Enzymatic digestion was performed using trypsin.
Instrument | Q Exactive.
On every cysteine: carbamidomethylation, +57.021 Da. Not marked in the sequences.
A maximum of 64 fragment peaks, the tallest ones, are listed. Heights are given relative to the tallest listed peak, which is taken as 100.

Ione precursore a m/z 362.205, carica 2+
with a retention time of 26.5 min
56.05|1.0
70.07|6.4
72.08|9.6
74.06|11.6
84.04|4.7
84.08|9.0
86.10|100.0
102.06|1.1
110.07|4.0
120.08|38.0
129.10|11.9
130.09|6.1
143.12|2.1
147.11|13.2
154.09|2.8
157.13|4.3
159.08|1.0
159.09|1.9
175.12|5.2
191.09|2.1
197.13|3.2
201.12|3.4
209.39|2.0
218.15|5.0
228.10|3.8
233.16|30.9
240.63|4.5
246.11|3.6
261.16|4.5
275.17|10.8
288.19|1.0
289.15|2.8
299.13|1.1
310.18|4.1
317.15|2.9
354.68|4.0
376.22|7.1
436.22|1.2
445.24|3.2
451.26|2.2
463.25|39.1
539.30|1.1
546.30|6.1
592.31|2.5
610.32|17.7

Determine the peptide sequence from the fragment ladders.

The neutral mass calculated from the precursor m/z 362.205 and charge 2+ is 722.395 Da.

In the y series, reading runs from the C-terminus and begins at water plus a proton (19.018):
y1 147.11: +128.09 = K
y2 218.15: +71.04 = A
y3 275.17: +57.02 = G
y4 376.22: +101.05 = T
y5 463.25: +87.03 = S
y6 610.32: +147.07 = F
Beyond the last y ion, up to the whole peptide (MH+): 113.08 = L/I

The peptide matched here is LFSTGAK; its mass is calculated as 722.396 Da. The ladders do not distinguish L from I.

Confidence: confident
Fragment assignments:
147.11: y1
218.15: y2
275.17: y3
376.22: y4
463.25: y5
610.32: y6
261.16: b2
129.10: y1-H2O
130.09: y1-NH3
201.12: y2-NH3
445.24: y5-H2O
592.31: y6-H2O
233.16: a2
159.08: TG internal
228.10: STG-H2O internal
246.11: STG internal
317.15: STGA internal
74.06: imm(T)
84.08: imm(K-NH3)
86.10: imm(L/I)
120.08: imm(F)